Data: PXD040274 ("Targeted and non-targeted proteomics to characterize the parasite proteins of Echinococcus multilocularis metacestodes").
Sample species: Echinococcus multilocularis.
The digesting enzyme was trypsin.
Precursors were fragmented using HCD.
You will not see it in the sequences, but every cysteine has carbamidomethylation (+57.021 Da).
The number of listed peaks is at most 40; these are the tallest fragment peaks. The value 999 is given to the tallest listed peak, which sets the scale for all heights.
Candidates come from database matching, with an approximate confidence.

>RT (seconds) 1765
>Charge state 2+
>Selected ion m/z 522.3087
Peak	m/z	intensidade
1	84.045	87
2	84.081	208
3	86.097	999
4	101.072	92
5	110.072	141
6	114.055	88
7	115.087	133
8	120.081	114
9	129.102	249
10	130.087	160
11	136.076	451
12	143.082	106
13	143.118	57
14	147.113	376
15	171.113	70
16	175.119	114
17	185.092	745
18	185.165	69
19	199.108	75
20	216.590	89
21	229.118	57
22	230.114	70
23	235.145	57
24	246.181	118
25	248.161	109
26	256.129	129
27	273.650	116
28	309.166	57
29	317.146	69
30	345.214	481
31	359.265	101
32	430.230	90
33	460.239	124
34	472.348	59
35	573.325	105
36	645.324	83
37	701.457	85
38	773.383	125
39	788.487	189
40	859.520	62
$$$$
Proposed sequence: [Acetyl]-AAASTQILVK
Reliability: firm
Modified residues: acetylation on the N-terminus
Elemental formula: C46H82N12O15
Calculated mass: 1042.6023 Da
Precursor mass error: +0.6 ppm
Matched intensity: 63%
Bonds covered: 8 of 9
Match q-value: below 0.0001
Residues the ladder does not order: T5-Q6
Fragment ions: 86.097 -> imm. L/I; 185.092 -> b2+; 147.113 -> y1+; 129.102 -> y1-H2O+; 84.081 -> imm. K-NH3; 788.487 -> y7+; 130.087 -> y1-NH3+; 115.087 -> int. AA-CO; 256.129 -> b3+; 246.181 -> y2+; 143.082 -> int. AA; 359.265 -> y3+; 101.072 -> imm. Q; 430.230 -> int. STQI; 114.055 -> b1+; 84.045 -> imm. Q-NH3; 701.457 -> y6+; 230.114 -> int. TQ; 317.146 -> int. STQ; 859.520 -> y8+; 472.348 -> y4+